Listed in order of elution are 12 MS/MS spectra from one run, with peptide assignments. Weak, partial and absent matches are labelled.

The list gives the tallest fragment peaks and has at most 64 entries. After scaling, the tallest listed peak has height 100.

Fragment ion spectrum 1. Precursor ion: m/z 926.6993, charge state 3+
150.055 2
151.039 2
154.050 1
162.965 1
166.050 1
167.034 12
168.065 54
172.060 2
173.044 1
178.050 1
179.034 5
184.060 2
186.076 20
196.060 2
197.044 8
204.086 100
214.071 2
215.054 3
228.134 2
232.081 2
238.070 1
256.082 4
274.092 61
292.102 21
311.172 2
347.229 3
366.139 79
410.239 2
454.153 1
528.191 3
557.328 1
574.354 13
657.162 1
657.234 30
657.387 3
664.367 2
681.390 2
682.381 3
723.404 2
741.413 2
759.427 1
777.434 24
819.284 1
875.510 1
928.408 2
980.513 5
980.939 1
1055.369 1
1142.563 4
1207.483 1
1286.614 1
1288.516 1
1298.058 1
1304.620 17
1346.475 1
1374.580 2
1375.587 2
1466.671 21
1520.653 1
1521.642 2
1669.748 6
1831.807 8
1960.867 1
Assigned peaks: none
Rank 1: unidentified

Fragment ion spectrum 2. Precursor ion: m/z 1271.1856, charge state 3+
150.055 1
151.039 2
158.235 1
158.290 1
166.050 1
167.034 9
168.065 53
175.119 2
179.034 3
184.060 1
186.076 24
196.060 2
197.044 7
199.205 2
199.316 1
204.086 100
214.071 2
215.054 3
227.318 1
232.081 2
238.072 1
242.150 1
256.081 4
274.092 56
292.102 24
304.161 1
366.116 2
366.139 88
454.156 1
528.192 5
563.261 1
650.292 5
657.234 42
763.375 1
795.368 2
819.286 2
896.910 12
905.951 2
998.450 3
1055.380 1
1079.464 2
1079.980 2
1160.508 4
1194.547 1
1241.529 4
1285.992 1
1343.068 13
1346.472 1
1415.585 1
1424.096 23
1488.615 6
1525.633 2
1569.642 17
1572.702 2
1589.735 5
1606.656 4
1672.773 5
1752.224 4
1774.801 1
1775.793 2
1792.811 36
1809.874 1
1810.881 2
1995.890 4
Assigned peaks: HexNAc oxonium 204.09; HexHexNAc oxonium 366.14; NeuAc-H2O oxonium 274.09; HexNAc-2H2O oxonium 168.07; HexHexNAcNeuAc oxonium 657.23; Y1 1792.81; HexNAc-H2O oxonium 186.08; NeuAc oxonium 292.10; Y1^2+ 896.91; Hex2HexNAc oxonium 528.19; y5 650.29; Y0 1589.74; Y4^2+ 1160.51; Y5^2+ 1241.53; Y2 1995.89; Y2^2+ 998.45; y1 175.12; Y0^2+ 795.37; b2 242.15; y6 763.38; y2 304.16; y4 563.26
Rank 1: LQNNENNISC[+57.0215]VER plus an N-glycan near 2222 Da; its composition is open (probable)

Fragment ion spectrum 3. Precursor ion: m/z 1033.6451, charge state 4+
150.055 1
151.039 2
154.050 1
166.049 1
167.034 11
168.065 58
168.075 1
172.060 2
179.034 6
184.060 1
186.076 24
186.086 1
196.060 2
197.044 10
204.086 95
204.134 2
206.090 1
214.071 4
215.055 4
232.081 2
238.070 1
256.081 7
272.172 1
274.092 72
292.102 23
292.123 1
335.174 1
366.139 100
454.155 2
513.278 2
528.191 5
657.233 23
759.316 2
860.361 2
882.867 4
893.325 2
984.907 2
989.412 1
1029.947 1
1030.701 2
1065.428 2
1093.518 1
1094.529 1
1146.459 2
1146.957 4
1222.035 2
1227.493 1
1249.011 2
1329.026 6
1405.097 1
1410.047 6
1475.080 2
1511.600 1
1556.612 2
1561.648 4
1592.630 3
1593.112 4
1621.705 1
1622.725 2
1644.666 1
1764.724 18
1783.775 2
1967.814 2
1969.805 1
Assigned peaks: HexHexNAc oxonium 366.14; HexNAc oxonium 204.09; NeuAc-H2O oxonium 274.09; HexNAc-2H2O oxonium 168.07; HexNAc-H2O oxonium 186.08; HexHexNAcNeuAc oxonium 657.23; NeuAc oxonium 292.10; Y1 1764.72; Hex2HexNAc oxonium 528.19; Y0 1561.65; Y4^2+ iso1 1146.96; Y1^2+ 882.87; Y4^2+ 1146.46; y2 204.13; Y3^2+ 1065.43; y6 759.32; Y2 1967.81; y7 860.36; y8 989.41; b10 1227.49; y3 335.17
Rank 1: ISEEN[+2569.9046]ETTC[+57.0215]YMGK (probable)
Modified residues: an N-glycan of composition HexNAc5Hex6NeuAc2 on N5 and carbamidomethylation on C9

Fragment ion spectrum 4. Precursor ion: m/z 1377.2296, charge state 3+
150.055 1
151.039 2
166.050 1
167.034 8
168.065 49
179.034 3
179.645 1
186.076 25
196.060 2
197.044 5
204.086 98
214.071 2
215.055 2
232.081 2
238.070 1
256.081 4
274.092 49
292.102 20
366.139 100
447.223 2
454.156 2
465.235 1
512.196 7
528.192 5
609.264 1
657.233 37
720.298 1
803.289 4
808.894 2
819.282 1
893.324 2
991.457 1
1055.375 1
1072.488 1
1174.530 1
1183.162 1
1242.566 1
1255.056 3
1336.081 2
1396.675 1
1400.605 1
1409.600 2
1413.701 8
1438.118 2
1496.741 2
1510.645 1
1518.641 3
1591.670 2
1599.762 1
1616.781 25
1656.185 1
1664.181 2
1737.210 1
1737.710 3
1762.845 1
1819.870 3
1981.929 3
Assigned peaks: none
Rank 1: none found

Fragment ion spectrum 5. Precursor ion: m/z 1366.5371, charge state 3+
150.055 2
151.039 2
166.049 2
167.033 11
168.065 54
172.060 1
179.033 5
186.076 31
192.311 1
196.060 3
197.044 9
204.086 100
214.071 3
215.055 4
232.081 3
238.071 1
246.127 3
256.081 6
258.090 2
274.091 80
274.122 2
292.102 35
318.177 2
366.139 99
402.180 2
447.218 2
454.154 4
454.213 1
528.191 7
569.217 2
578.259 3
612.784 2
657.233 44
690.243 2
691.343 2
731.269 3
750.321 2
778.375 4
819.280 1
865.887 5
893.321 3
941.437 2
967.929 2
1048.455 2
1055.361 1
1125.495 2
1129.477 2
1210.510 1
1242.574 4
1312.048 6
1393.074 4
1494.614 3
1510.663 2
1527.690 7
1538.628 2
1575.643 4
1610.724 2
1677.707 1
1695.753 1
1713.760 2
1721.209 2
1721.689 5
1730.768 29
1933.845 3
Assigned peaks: HexNAc oxonium 204.09; HexHexNAc oxonium 366.14; NeuAc-H2O oxonium 274.09; HexNAc-2H2O oxonium 168.07; HexHexNAcNeuAc oxonium 657.23; NeuAc oxonium 292.10; HexNAc-H2O oxonium 186.08; Y1 1730.77; Y0 1527.69; Hex2HexNAc oxonium 528.19; Y1^2+ 865.89; y7 778.38; Y2 1933.85; y5 578.26; a2 246.13; Y4^2+ 1129.48; y8 941.44; y4 447.22; Y3^2+ 1048.46; b3 402.18; b6 750.32; y3 318.18; b2 274.12; y6 691.34; b10 1210.51
Rank 1: C[+57.0215]IQAN[+2569.9046]YSLMENGK (probable)
Modified residues: carbamidomethylation on C1 and an N-glycan of composition HexNAc5Hex6NeuAc2 on N5

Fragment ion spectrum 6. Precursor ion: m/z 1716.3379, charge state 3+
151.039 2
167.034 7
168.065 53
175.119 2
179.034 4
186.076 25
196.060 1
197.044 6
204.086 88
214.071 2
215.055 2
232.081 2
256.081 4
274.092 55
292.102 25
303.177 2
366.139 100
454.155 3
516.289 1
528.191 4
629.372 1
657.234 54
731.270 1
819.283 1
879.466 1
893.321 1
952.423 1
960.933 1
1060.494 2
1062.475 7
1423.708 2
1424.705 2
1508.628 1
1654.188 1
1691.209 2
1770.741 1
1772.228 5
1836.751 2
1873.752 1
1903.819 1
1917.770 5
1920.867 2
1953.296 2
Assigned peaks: HexHexNAc oxonium 366.14; HexNAc oxonium 204.09; NeuAc-H2O oxonium 274.09; HexHexNAcNeuAc oxonium 657.23; HexNAc-2H2O oxonium 168.07; NeuAc oxonium 292.10; HexNAc-H2O oxonium 186.08; Y1^2+ 1062.48; Hex2HexNAc oxonium 528.19; y1 175.12; Y0 1920.87; y2 303.18; Y0^2+ 960.93; y4 516.29; y5 629.37; y7 879.47
Rank 1: QNQC[+57.0215]FYNSSYLNVQR with an N-glycan of composition HexNAc6Hex7NeuAc3 (+3226.132 Da) (unlocalised) (probable)

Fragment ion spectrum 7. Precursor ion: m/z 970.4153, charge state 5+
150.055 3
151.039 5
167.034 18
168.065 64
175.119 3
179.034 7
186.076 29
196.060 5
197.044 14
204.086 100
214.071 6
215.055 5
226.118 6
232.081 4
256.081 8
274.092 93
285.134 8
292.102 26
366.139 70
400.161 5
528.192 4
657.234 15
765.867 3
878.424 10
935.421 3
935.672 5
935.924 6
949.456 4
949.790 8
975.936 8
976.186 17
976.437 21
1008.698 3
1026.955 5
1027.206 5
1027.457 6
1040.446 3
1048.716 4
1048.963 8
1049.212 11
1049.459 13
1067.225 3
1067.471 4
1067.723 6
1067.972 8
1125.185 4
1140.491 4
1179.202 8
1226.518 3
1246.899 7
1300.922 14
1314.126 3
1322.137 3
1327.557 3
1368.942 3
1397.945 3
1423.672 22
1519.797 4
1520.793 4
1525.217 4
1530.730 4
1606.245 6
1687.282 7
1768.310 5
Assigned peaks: HexNAc oxonium 204.09; NeuAc-H2O oxonium 274.09; HexHexNAc oxonium 366.14; HexNAc-2H2O oxonium 168.07; HexNAc-H2O oxonium 186.08; NeuAc oxonium 292.10; Y1^2+ 1423.67; HexHexNAcNeuAc oxonium 657.23; Y1^3+ iso1 949.79; b2 285.13; Y5^3+ 1179.20; Y4^2+ 1687.28; b16^2+ iso1 935.92; Y3^2+ 1606.25; b3 400.16; Y5^2+ 1768.31; Y4^3+ 1125.19; Y1^3+ 949.46; Hex2HexNAc oxonium 528.19; Y2^2+ 1525.22; b16^2+ 935.42; b11 1327.56; b9 1040.45; y1 175.12; Y0^2+ 1322.14; b10 1226.52
Rank 1: FHDVSESTHWTPFLN[+2204.7724]ASVHYIR (probable)
Modified residues: an N-glycan of composition HexNAc4Hex5NeuAc2 on N15

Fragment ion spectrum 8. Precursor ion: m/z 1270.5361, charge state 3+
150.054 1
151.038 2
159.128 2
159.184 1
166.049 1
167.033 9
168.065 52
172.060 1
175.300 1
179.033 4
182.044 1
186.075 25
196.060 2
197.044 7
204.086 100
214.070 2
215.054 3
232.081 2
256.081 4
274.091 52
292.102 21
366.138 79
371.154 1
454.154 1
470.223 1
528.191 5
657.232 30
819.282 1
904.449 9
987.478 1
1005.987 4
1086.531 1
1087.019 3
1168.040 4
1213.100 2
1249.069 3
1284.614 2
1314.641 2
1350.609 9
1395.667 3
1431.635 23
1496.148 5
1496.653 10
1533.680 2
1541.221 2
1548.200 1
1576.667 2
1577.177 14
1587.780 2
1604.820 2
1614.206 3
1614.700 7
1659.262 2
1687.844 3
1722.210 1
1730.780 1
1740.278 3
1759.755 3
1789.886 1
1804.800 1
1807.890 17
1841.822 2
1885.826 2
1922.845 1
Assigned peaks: none
Rank 1: none found

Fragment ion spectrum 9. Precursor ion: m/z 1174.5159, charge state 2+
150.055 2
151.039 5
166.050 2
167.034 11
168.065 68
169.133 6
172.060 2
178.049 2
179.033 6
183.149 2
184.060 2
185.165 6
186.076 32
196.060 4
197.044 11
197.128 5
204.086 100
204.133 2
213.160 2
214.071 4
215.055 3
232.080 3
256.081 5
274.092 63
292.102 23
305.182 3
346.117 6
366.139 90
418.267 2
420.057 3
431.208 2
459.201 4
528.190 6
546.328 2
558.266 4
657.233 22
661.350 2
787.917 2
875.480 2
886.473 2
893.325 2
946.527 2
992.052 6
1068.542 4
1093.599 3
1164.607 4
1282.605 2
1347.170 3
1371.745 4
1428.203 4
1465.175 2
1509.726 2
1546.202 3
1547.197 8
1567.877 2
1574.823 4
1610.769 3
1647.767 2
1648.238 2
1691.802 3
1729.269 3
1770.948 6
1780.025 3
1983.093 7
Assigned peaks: HexNAc oxonium 204.09; HexHexNAc oxonium 366.14; HexNAc-2H2O oxonium 168.07; NeuAc-H2O oxonium 274.09; HexNAc-H2O oxonium 186.08; NeuAc oxonium 292.10; HexHexNAcNeuAc oxonium 657.23; Hex2HexNAc oxonium 528.19; Y1 1164.61; Y4 1691.80; y6 661.35; y5 546.33
Rank 1: TKADIN[+1386.4920]ATK (probable)
Modified residues: an N-glycan of composition HexNAc3Hex3NeuAc1 on N6

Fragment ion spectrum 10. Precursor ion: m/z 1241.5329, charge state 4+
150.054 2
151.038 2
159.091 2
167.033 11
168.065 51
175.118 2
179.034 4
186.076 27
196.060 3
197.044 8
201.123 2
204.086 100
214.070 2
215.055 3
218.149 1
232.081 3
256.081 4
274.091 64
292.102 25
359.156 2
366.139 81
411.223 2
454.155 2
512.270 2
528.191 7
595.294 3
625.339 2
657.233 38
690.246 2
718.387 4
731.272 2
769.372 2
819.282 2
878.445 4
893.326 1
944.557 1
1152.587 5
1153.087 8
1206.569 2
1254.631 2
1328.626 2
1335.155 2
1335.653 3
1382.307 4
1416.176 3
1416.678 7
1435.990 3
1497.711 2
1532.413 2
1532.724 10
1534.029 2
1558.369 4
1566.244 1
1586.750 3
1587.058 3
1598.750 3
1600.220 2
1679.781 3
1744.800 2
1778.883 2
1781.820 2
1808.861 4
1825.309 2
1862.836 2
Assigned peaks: none
Rank 1: none found

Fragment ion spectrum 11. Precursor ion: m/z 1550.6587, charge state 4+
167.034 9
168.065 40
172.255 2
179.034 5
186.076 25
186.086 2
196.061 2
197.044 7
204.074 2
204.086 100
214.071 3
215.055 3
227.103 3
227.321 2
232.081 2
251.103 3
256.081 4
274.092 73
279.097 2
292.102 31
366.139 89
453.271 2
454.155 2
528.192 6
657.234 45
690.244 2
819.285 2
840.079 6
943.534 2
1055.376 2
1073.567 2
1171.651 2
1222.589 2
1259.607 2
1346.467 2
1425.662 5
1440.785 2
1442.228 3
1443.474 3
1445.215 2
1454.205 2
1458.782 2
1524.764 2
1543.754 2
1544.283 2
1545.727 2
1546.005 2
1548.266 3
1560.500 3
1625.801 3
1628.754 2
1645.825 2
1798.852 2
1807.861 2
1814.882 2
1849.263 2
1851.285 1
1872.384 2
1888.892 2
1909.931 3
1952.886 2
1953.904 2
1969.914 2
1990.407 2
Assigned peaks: none
Rank 1: unassigned

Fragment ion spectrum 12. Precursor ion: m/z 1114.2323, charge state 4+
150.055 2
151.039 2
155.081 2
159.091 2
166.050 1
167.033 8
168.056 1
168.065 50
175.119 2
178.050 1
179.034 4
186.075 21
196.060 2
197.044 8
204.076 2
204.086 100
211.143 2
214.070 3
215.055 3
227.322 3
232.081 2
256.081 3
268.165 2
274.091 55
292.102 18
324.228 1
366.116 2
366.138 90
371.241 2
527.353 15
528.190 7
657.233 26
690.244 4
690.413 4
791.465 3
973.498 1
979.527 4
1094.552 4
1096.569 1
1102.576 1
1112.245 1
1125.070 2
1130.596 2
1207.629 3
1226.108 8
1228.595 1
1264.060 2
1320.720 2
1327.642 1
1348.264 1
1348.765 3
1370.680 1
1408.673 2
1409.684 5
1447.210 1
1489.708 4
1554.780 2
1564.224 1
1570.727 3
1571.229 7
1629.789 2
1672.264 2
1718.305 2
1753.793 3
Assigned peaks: HexNAc oxonium 204.09; HexHexNAc oxonium 366.14; NeuAc-H2O oxonium 274.09; HexNAc-2H2O oxonium 168.07; HexHexNAcNeuAc oxonium 657.23; HexNAc-H2O oxonium 186.08; NeuAc oxonium 292.10; y5 527.35; Y1^2+ 1226.11; Hex2HexNAc oxonium 528.19; Y5^2+ iso1 1571.23; y10 1094.55; y9 979.53; y6 690.41; Y4^2+ 1489.71; Y5^2+ 1570.73; y7 791.47; y11 1207.63; y14 1554.78; Y3^2+ 1408.67; y12 1320.72; internal-PGI 268.17; internal-PG 155.08; Y2^2+ 1327.64
Rank 1: AFITN[+2204.7724]FSM[+15.9949]IIDGMTYPGIIK with an M+1 precursor (probable)
Modified residues: an N-glycan of composition HexNAc4Hex5NeuAc2 on N5 and oxidation on M8

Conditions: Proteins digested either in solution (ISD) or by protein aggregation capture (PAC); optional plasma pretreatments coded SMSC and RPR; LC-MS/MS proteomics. The sample: material: plasma. The proteins were cleaved with trypsin. The data were collected using HCD fragmentation.